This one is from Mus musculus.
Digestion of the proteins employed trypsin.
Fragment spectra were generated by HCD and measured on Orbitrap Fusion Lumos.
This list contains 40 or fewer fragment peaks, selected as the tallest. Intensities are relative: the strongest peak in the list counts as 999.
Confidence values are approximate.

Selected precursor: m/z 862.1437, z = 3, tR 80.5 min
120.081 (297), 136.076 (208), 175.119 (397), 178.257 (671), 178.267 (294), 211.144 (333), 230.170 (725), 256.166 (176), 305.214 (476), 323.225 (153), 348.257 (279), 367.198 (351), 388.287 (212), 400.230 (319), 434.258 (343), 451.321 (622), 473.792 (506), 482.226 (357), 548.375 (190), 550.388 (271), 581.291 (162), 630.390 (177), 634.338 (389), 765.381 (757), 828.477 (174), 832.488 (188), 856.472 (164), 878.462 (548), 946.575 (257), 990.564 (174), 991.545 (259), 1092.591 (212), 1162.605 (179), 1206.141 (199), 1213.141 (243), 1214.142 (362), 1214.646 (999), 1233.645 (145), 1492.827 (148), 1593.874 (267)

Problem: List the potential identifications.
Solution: (+304.21)-EAEMLLTGGFGLDK(+304.21)NPQR
Posterior probability: 99%

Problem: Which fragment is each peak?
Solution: F immonium 120.08, y1 175.12, cleaved tag 305.21, y3 400.23, b1 434.26, y5^2 473.79, b3 634.34, b4 765.38, p-NH3^3 856.47, b5 878.46, y5 946.58, b6 991.55, b7 1092.59, y11 1492.83, y12 1593.87

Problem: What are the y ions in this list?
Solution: y1, y3, y5, y11 and y12.

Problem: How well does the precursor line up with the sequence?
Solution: The error is +4.5 ppm, given a calculated m/z of 862.1398.